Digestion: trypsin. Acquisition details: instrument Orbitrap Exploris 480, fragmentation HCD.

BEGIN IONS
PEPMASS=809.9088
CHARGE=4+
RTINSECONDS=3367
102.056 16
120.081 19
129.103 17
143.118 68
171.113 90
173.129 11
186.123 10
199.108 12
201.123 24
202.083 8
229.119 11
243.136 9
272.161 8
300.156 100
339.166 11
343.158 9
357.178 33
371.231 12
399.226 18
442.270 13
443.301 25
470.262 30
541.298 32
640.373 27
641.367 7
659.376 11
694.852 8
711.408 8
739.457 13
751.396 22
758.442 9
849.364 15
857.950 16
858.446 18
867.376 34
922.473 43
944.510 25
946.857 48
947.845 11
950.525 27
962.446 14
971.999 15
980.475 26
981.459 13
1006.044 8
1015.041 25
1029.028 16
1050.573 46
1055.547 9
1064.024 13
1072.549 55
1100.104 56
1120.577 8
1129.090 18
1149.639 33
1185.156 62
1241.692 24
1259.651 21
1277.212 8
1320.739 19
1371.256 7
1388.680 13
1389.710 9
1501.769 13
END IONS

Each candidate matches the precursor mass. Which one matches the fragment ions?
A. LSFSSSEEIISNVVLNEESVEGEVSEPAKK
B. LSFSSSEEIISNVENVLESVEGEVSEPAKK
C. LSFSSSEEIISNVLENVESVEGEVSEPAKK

The answer is B.

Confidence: 99%
Marked peaks: 102.056 immonium E | 120.081 immonium F | 129.103 y1-H2O | 173.129 a2 | 201.123 b2 | 443.301 y4 | 641.367 y6-H2O | 659.376 y6 | 694.852 y13++ | 751.396 y14++ | 758.442 y7 | 849.364 b8-H2O | 857.950 y16++ | 858.446 y16++ iso1 | 867.376 b8 | 922.473 y17++ | 944.510 y9 | 962.446 b9-H2O | 971.999 y18++ | 980.475 b9 | 1029.028 y19++ | 1055.547 y10-H2O | 1064.024 y20-NH3++ | 1072.549 y20++ | 1120.577 y21-NH3++ | 1129.090 y21++ | 1259.651 y12 | 1388.680 y13 | 1501.769 y14